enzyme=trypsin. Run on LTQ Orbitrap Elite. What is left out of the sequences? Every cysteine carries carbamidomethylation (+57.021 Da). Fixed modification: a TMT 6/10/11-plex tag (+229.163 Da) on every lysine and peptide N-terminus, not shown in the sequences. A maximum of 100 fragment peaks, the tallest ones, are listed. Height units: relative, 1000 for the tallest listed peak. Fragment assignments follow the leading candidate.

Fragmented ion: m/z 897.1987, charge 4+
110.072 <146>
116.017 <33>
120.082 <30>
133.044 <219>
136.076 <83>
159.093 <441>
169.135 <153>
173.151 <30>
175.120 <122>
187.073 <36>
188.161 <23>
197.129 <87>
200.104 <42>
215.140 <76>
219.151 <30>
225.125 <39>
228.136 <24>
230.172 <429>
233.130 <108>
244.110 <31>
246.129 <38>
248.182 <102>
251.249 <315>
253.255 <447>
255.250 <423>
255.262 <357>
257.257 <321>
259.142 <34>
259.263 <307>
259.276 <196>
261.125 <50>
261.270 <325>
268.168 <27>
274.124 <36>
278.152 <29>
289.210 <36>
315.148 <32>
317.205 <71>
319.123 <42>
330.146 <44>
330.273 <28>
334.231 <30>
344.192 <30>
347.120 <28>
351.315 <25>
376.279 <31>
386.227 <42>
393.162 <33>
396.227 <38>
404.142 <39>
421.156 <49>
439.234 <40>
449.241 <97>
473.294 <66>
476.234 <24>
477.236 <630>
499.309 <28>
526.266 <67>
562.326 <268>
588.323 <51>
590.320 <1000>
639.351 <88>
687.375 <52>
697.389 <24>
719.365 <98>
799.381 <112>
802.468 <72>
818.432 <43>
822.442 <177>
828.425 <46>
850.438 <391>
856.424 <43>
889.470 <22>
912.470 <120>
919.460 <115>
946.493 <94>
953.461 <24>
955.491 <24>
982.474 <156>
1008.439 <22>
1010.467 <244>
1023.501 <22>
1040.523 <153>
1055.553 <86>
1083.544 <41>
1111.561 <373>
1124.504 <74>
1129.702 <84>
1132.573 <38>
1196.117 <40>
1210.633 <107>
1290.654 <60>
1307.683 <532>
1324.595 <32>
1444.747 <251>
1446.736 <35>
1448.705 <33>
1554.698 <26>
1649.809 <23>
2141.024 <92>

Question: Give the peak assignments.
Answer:
immonium H	110.072
immonium C(cam)	133.044
immonium Y	136.076
immonium W	159.093
internal PV-28	169.135
y1	175.120
internal PV	197.129
internal AQ	200.104
internal GAV	228.136
intact tag	230.172
internal PY-28	233.130
internal WG	244.110
internal CL-28	246.129
y2-17	259.142
internal PY	261.125
internal PVA	268.168
internal CL	274.124
a1	289.210
internal WGA	315.148
b1	317.205
internal CW-28	319.123
internal CW	347.120
internal PVAQ	396.227
internal CWG	404.142
internal PYC	421.156
y3	439.234
a2	449.241
internal DK	473.294
b2	477.236
y4	526.266
a3	562.326
internal DKD	588.323
b3	590.320
y5	639.351
b4	687.375
internal MDKD	719.365
y6	799.381
a5	822.442
b5	850.438
y7	912.470
a6	982.474
b6	1010.467
y8-17	1023.501
y8	1040.523
y9	1111.561
y10	1210.633
y11-17	1290.654
y11	1307.683
y12	1444.747

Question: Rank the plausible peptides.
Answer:
1. SCLPYCWGAVMDKDHPVAQLCLSYTR (confidence 0.99)

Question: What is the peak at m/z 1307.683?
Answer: The ion y11 accounts for m/z 1307.683: the last 11 residues (PVAQLCLSYTR), charge 1+.

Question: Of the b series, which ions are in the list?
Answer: b1, b2, b3, b4, b5 and b6.